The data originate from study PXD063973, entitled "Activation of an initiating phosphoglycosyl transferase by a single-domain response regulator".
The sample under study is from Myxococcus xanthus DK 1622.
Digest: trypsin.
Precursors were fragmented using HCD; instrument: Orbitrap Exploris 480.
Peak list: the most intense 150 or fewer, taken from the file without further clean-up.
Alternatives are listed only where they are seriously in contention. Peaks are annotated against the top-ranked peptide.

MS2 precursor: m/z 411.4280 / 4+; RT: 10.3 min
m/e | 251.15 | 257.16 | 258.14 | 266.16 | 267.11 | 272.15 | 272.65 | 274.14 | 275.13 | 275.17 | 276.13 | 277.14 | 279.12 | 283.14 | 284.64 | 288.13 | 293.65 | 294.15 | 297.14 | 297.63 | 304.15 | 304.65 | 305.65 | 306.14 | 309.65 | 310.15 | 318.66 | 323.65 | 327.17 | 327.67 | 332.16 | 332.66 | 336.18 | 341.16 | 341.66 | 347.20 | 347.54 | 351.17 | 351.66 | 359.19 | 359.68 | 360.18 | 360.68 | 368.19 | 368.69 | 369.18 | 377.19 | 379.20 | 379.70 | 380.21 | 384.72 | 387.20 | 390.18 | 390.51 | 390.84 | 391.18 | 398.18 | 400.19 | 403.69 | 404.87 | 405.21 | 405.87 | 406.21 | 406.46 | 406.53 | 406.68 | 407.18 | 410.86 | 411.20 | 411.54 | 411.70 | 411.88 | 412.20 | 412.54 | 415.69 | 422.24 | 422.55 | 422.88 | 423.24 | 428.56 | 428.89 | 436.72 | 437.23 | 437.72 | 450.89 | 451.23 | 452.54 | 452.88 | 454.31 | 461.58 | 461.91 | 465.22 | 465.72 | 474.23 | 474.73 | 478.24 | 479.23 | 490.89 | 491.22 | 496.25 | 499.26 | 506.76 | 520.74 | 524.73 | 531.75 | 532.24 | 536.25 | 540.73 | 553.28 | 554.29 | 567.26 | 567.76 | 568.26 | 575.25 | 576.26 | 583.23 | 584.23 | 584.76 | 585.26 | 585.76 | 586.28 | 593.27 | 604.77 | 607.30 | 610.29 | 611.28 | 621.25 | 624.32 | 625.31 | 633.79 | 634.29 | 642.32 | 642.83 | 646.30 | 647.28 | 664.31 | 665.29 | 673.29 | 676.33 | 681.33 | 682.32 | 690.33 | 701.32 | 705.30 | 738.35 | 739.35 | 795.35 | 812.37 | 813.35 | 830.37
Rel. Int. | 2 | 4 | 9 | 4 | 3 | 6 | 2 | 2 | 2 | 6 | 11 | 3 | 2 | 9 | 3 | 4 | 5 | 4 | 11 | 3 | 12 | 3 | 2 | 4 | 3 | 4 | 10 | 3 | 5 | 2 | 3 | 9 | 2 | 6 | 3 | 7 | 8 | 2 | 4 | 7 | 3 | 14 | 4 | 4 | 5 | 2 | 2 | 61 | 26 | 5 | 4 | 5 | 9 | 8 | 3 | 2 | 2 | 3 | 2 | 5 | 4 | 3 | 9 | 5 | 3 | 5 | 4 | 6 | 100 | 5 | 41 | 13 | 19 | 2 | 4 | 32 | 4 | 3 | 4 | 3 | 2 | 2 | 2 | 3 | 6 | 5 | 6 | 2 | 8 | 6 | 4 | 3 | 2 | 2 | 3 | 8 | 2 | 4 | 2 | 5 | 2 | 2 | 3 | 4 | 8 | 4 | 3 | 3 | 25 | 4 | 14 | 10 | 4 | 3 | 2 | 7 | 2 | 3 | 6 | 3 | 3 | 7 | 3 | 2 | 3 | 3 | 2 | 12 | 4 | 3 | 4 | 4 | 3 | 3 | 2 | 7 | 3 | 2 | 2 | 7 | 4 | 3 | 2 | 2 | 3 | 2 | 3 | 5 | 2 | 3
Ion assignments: y4 = 478.24, y6²⁺ = 368.19, y9²⁺ = 540.73, y10²⁺ = 604.77, y11³⁺ = 452.54, y12³⁺ = 490.89, b10²⁺ = 583.23, y2-H2O = 258.14, y6-H2O²⁺ = 359.19, y6-H2O²⁺ 13C = 359.68, y11³⁺ 13C = 452.88, y12³⁺ 13C = 491.22
Rank 1: GDDFKDDDEKAMEK
Probability correct: 0.90
Modified residues: none; Error: +0.0 ppm; Intensity explained: 6%; Bond coverage: 6 of 13; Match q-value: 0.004; Protein match: Ribosomal protein L32p (MXAN_4774, Q1D337); Location: 99-112; Protein's organism: Myxococcus xanthus
Probable second peptide in the scan: KHETNAMFQK (3+, m/z 411.87): b2 = 266.16, y2 = 275.17, y3 = 422.24, b4 = 496.25, y4 = 553.28, b5 = 610.29, y5 = 624.32, b6 = 681.33, y6 = 738.35, b7 = 812.37